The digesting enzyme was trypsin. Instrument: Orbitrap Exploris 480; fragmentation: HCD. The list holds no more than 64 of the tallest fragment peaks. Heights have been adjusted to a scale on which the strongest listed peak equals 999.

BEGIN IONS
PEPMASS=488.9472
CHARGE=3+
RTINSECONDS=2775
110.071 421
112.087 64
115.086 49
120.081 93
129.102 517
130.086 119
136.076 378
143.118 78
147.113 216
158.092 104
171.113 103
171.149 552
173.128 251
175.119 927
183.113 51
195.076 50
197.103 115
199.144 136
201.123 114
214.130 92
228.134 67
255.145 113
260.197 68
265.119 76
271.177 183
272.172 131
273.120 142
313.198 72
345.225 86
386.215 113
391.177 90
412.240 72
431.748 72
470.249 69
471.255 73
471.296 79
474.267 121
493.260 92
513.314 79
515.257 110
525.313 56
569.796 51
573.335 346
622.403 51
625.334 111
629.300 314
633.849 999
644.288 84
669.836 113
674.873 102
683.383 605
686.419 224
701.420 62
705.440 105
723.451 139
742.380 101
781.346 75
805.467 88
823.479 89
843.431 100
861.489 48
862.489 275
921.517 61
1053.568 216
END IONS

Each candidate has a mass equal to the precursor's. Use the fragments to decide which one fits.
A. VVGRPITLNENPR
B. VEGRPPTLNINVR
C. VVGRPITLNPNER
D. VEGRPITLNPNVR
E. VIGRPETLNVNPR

A; VVGRPITLNENPR. Matches (b and y ions) = 13 for A, 2 for B, 11 for C, 2 for D and 4 for E.

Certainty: 0.99
Peak annotations: 633.85 (y11++), 175.12 (y1), 683.38 (y12++), 171.15 (a2), 629.30 (y5), 1053.57 (y9), 723.45 (b7), 199.14 (b2), 272.17 (y2), 255.15 (y2-NH3), 386.22 (y3), 625.33 (y11-NH3++), 515.26 (y4), 705.44 (b7-H2O), 158.09 (y1-NH3), 674.87 (y12-NH3++), 742.38 (y6), 843.43 (y7), 214.13 (internal-GR), 313.20 (internal-VGR), 470.25 (y8-NH3++), 228.13 (internal-LN), 112.09 (R-NH3 immonium), 622.40 (b6)